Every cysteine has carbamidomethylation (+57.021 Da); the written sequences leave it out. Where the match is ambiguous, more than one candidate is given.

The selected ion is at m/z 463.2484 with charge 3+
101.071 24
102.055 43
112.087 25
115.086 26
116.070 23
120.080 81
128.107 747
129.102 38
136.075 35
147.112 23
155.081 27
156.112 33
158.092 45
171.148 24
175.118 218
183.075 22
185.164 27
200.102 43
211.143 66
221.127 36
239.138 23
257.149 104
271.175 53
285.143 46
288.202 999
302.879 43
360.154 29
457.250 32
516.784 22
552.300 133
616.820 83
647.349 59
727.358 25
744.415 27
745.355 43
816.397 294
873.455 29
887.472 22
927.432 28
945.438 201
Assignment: [Acetyl]-LEAQTRPFDIR (90%)
Chemical formula: C61H98N18O19
Calculated monoisotopic mass: 1386.7256 Da
Mass error: -1.6 ppm
Intensity explained: 72%
Backbone bonds with an ion: 6 of 10
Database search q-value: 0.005
Order not shown by the fragments: Q4-R6, P7-D9
Fragment assignments:
101.071 24 imm Q
102.055 43 imm E
112.087 25 imm R-NH3
115.086 26 unassigned
116.070 23 unassigned
120.080 81 imm F
128.107 747 a(1)
129.102 38 unassigned
136.075 35 unassigned
147.112 23 unassigned
155.081 27 unassigned
156.112 33 unassigned
158.092 45 y(1)-NH3
171.148 24 unassigned
175.118 218 y(1)
183.075 22 unassigned
185.164 27 unassigned
200.102 43 int(AQ)
211.143 66 unassigned
221.127 36 unassigned
239.138 23 unassigned
257.149 104 a(2)
271.175 53 y(2)-NH3
285.143 46 b(2)
288.202 999 y(2)
302.879 43 unassigned
360.154 29 int(PFD)
457.250 32 int(AQTR)
516.784 22 y(8)(2+)
552.300 133 y(9)(2+)
616.820 83 y(10)(2+)
647.349 59 y(5)
727.358 25 unassigned
744.415 27 unassigned
745.355 43 unassigned
816.397 294 unassigned
873.455 29 unassigned
887.472 22 y(7)-NH3
927.432 28 unassigned
945.438 201 unassigned

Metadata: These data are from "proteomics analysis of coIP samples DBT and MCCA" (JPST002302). Organism: Mus musculus. The sample: genotype: wild type; treatment: anti-MCCA antibody pull-down. Proteins were proteolysed with trypsin. Data were collected with HCD fragmentation on Q Exactive.